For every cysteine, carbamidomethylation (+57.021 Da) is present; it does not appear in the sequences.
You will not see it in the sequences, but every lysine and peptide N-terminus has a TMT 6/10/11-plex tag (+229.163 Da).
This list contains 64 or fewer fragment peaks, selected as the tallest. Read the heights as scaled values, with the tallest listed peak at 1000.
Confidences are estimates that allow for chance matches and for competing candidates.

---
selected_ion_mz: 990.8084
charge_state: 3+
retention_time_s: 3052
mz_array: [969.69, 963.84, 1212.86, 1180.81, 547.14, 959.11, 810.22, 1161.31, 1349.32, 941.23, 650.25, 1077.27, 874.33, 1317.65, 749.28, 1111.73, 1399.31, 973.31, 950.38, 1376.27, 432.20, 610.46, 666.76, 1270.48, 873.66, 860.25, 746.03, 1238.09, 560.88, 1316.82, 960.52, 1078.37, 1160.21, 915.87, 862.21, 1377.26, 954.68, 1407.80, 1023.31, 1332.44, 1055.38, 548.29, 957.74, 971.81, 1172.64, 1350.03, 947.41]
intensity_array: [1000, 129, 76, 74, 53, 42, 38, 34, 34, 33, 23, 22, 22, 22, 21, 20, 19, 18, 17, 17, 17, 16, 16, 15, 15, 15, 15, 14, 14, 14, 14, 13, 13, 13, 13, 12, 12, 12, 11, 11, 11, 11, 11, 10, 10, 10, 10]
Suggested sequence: SDDSSRNEVISAQQM[Oxidation]SQIVSCEVR [99%]
PTMs: oxidation on M15
Chemical formula: C115[13C]4H201N36[15N]O47S2
Mass error: +0.4 ppm
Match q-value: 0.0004
From protein: Cysteine-rich secretory protein LCCL domain-containing 1 (CRISPLD1, Q9H336)
Location: 275-298
Observed mass: 2969.403 Da
Fragment assignments: b3+ 547.14, b3+ M+1 548.29, y5+ 650.25, y6+ 749.28, b14++ 874.33, b19++ 1161.31, y21++ 1212.86, b22++ 1349.32

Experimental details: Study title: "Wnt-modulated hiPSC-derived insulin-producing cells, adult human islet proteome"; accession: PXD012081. Sample source (organism): Homo sapiens. Sample conditions: run type: fraction series; material: hiPSC-derived pancreatic endocrine cells and adult pancreatic islets (mixed in TMT pool); extract: basic pH reversed-phase peptide fraction. The digest was prepared with trypsin. Measured on Orbitrap Fusion (CID). Fragment masses are of low resolution, good to about 0.5 m/z.